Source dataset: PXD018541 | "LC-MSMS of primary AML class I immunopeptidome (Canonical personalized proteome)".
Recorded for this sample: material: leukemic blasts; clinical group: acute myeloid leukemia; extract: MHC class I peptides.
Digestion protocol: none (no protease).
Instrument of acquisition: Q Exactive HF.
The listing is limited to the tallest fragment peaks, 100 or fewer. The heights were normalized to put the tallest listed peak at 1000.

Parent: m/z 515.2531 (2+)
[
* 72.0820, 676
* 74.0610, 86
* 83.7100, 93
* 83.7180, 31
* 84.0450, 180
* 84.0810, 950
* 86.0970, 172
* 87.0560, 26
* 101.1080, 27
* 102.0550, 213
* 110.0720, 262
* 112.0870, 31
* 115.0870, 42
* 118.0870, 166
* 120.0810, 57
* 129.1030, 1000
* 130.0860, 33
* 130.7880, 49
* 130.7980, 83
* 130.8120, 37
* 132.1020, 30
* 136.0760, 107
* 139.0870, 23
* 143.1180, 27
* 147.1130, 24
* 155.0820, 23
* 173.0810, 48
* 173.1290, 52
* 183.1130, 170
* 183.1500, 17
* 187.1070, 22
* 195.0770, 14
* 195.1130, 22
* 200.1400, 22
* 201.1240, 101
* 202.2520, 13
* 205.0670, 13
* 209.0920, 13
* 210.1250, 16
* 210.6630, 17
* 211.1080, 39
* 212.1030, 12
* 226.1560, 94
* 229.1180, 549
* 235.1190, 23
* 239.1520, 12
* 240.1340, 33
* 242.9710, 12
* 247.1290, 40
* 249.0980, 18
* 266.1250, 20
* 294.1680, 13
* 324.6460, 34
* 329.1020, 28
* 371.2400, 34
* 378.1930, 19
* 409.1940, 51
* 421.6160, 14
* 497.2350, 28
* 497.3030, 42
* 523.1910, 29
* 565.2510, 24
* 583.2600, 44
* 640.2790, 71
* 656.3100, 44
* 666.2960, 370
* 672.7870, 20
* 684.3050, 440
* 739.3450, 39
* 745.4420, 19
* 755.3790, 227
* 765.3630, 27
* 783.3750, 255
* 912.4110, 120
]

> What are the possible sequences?
1) RHDSSTVEV (0.99)

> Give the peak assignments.
118.0870 [y1], 247.1290 [y2], 294.1680 [b2], 409.1940 [b3], 583.2600 [b5], 684.3050 [b6], 783.3750 [b7], 912.4110 [b8], 229.1180 [y2-18], 565.2510 [b5-18], 666.2960 [b6-18], 765.3630 [b7-18], 656.3100 [a6], 755.3790 [a7], 72.0820 [V immonium], 74.0610 [T immonium], 84.0450 [E-18 immonium], 102.0550 [E immonium], 110.0720 [H immonium], 112.0870 [R-17 immonium]

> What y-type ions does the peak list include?
y1 and y2.

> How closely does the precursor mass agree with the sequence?
The theoretical m/z is 515.2516, which gives an error of +2.9 ppm.

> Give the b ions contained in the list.
b2, b3, b5, b6, b7 and b8.